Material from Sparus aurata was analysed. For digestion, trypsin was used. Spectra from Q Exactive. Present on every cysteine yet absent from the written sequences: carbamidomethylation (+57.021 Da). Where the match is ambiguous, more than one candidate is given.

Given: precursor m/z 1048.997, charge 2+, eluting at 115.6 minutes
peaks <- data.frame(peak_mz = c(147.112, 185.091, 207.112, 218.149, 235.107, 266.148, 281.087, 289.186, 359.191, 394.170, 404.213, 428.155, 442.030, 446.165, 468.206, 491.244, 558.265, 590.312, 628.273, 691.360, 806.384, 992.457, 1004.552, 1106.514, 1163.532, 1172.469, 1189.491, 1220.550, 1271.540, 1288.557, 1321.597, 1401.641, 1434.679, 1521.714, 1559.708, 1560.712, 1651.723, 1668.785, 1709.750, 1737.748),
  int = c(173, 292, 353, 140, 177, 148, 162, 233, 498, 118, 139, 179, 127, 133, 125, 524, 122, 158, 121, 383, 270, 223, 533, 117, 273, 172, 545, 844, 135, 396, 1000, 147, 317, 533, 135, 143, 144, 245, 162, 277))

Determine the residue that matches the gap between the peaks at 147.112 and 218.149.
The observed gap, 71.037, agrees with the residue mass of alanine (A), 71.037.

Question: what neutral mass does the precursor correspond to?
(m/z − 1.00728) × 2 = 2095.979 Da.

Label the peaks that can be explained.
{"y1": 147.112, "int. SF-CO": 207.112, "y2": 218.149, "int. SF": 235.107, "y3": 289.186, "int. SLTG": 359.191, "y4": 404.213, "y5": 491.244, "b6-H2O": 558.265, "y6": 590.312, "y7": 691.360, "y8": 806.384, "y9": 992.457, "y10": 1106.514, "y11": 1163.532, "y12": 1220.550, "y13": 1321.597, "y14": 1434.679, "y15": 1521.714, "y16": 1668.785}

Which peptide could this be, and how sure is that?
  IGNGSFSLTGGNWDTVSDAAK (prob. 99%)

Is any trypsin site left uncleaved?
Zero.

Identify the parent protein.
Ribosomal protein S6 kinase (RPS6KA1, A0A671VA79), residues 657 to 677.